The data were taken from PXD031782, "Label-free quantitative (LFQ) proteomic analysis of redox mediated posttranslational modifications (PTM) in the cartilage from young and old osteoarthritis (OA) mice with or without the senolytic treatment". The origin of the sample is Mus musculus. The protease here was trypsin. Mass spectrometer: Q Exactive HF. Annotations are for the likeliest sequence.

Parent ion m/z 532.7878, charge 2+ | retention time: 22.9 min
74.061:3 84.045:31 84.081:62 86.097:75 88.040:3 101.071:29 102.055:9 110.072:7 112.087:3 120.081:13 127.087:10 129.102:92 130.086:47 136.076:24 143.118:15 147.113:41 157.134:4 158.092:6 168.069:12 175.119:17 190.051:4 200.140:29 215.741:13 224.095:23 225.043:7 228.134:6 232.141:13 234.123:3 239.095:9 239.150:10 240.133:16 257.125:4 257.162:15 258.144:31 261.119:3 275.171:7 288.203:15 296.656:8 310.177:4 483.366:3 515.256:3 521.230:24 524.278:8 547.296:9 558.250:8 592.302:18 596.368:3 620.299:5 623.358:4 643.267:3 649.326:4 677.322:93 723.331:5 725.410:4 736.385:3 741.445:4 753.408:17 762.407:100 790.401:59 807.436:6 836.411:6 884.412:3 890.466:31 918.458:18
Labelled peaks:
147.113,y1 +K
275.171,y2 +Q
521.230,b3 +[Carbamidomethyl]-RFC[Carbamidomethyl]
620.299,b4 +V
677.322,b5 +G
790.401,b6 +L
918.458,b7 +Q
129.102,y1-H2O
130.086,y1-NH3
257.162,y2-H2O
258.144,y2-NH3
592.302,a4
649.326,a5
762.407,a6
890.466,a7
524.278,precursor-NH3 2+
84.045,Q-NH3 immonium
84.081,K-NH3 immonium
86.097,L/I immonium
101.071,Q immonium
112.087,R-NH3 immonium
120.081,F immonium
Assignment: [Carbamidomethyl]-RFC[Carbamidomethyl]VGLQK (60%)
Neutral mass: 1063.561 Da